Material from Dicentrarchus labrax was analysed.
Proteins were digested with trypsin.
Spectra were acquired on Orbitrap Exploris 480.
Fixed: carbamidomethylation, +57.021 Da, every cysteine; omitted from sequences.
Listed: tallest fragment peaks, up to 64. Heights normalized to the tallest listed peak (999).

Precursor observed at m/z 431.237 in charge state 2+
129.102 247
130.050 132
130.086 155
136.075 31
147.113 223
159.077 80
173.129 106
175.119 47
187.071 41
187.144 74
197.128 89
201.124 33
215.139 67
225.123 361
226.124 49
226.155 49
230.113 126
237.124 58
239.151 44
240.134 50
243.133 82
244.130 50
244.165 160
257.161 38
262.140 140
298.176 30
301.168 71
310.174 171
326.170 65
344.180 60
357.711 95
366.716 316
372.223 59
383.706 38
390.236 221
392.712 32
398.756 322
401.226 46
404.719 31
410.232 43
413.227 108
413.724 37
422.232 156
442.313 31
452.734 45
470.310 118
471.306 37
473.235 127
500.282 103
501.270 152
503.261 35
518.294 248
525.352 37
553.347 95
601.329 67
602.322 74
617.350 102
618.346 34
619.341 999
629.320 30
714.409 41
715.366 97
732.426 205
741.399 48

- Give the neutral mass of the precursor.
  From (m/z − 1.00728) × 2 we get 860.459 Da.

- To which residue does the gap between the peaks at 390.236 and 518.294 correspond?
  The gap comes to 128.058. The residue that fits is glutamine (Q), residue mass 128.059.

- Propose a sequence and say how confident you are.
  [Acetyl]-SLTQKDK (99%)

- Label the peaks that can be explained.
  619.34 -> y5; 225.12 -> b2-H2O; 366.72 -> y6++; 518.29 -> y4; 129.10 -> y1-H2O; 147.11 -> y1; 390.24 -> y3; 732.43 -> y6; 310.17 -> y5++; 422.23 -> p-H2O++; 130.09 -> y1-NH3; 501.27 -> y4-NH3; 262.14 -> y2; 130.05 -> b1; 473.24 -> internal-TQKD; 230.11 -> internal-TQ; 500.28 -> y4-H2O; 715.37 -> b6; 357.71 -> y6-H2O++; 243.13 -> b2; 301.17 -> y5-H2O++; 215.14 -> a2; 601.33 -> y5-H2O; 326.17 -> b3-H2O; 344.18 -> b3; 372.22 -> y3-H2O; 244.13 -> y2-H2O; 714.41 -> y6-H2O; 257.16 -> internal-QK